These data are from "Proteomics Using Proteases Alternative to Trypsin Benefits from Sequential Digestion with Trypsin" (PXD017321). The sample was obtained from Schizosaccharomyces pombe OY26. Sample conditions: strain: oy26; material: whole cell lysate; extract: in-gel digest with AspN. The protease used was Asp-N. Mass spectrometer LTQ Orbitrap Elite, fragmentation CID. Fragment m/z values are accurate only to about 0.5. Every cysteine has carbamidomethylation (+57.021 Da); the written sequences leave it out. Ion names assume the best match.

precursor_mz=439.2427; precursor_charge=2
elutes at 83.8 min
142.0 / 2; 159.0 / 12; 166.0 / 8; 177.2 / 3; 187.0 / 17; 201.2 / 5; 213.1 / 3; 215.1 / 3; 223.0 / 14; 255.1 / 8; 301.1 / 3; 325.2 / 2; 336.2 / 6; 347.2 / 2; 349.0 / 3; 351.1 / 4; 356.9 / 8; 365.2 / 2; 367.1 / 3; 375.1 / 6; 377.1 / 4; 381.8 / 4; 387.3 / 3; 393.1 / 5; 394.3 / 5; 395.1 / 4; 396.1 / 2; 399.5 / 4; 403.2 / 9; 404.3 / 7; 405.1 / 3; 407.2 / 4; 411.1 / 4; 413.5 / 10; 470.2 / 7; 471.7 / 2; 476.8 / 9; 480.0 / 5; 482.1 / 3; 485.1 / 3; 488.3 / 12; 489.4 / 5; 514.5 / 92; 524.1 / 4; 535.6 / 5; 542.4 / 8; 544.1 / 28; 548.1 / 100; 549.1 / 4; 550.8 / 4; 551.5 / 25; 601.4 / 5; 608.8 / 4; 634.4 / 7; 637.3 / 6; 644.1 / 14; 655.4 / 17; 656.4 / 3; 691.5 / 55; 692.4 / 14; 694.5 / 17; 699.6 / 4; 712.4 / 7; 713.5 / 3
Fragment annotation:
m/z 159.0: a(2)
m/z 166.0: y(1)
m/z 187.0: b(2)
m/z 223.0: y(2)
m/z 301.1: b(4)
m/z 336.2: y(3)
m/z 356.9: b(8)^2+
m/z 411.1: b(5)-18
m/z 542.4: b(6)
m/z 634.4: y(6)
m/z 637.3: b(7)-18
m/z 655.4: b(7)
m/z 656.4: b(7) 13C
m/z 691.5: y(7)
m/z 692.4: y(7) 13C
m/z 712.4: b(8)
m/z 713.5: b(8) 13C
Match: DAGGKILGF (high, 99%)
Formula: C40H64N10O12 | Theoretical neutral mass: 876.4705 Da | Backbone bonds with an ion: 6 of 8 | Protein: Small ribosomal subunit protein uS8A (rps2201, P0CT58) | Taxon: Schizosaccharomyces pombe | Observed mass: 876.471 Da | Specificity: one end was not made by the enzyme